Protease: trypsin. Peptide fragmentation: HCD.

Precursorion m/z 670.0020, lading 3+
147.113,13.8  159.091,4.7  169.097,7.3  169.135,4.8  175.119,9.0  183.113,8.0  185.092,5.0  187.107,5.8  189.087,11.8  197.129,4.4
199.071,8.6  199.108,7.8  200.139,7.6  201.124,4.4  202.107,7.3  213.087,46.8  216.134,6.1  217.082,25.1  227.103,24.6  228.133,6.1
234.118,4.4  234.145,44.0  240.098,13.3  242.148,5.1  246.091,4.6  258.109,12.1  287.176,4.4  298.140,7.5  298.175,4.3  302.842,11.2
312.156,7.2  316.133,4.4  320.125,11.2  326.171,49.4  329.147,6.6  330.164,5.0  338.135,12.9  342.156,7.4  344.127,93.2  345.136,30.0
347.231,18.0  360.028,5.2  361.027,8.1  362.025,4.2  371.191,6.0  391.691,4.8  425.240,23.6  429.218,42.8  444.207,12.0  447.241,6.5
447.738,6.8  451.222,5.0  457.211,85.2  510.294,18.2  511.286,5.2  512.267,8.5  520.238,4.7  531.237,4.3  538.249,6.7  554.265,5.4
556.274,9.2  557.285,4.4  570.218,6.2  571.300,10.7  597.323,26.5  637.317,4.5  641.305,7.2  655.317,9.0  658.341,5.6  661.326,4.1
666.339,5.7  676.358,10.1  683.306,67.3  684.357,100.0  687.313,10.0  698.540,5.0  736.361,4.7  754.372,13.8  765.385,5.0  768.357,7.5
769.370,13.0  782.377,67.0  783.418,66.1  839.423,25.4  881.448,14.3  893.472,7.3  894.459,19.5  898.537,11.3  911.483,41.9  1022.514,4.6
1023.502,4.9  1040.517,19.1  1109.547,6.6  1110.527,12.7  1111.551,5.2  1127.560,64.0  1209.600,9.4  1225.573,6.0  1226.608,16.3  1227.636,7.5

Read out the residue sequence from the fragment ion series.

At charge 3+, a precursor m/z of 670.0020 gives a neutral mass of 2006.984 Da.

With water plus a proton (19.018) as the starting point, the y ladder from the C-terminus reads:
y1 147.113: +128.095 = K
y2 234.145: +87.032 = S
y3 347.231: +113.086 = L/I
y4 510.294: +163.063 = Y
y5 597.323: +87.029 = S
y6 684.357: +87.034 = S
y7 783.418: +99.061 = V
y8 911.483: +128.065 = Q
y9 1040.517: +129.034 = E
y10 1127.560: +87.043 = S
Delta (MH+ - last y): 880.43 = residues left unassigned

b series, N-terminal end first, starting from the mass of a proton (1.007):
b2 213.087: +212.080 = a gap that could be D + P
b3 344.127: +131.040 = M
b4 457.211: +113.084 = L/I
b5 554.265: +97.054 = P
b6 683.306: +129.041 = E
b7 782.377: +99.071 = V
b8 881.448: +99.071 = V
b? 1225.573: +344.125 = residues left unassigned

Result: [212.080]MLPEVVSEQVSSYLSK, incomplete where a mass is shown. L stands for leucine or isoleucine, which have the same mass.

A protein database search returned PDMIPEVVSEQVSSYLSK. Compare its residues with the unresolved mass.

212.080 = PD (calculated 212.080)
Its calculated mass is 2006.987 Da, and the precursor gives 2006.984.

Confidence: high
Fragment assignments:
  147.113 y1
  169.097 int VS-H2O
  183.113 int LS-H2O
  185.092 a2
  187.107 int VS
  189.087 int SE-CO
  199.071 int SE-H2O
  199.108 int PE-CO
  200.139 int QV-CO
  201.124 int LS
  213.087 b2
  216.134 y2-H2O
  217.082 int SE
  227.103 int PE
  228.133 int QV
  234.145 y2
  240.098 int EQ-H2O
  258.109 int EQ
  316.133 a3
  320.125 int SSY-H2O
  326.171 int PEV
  338.135 int SSY
  344.127 b3
  347.231 y3
  425.240 int PEVV
  429.218 a4
  444.207 int VSEQ
  447.241 y8-H2O 2+
  447.738 y8-H2O 2+ isotope
  451.222 int SSYL
  457.211 b4
  510.294 y4
  554.265 b5
  597.323 y5
  655.317 a6
  666.339 y6-H2O
  683.306 b6
  684.357 y6
  782.377 b7
  783.418 y7
  881.448 b8
  893.472 y8-H2O
  894.459 y8-NH3
  911.483 y8
  1022.514 y9-H2O
  1023.502 y9-NH3
  1040.517 y9
  1109.547 y10-H2O
  1110.527 y10-NH3
  1127.560 y10
  1209.600 y11-NH3
  1225.573 b11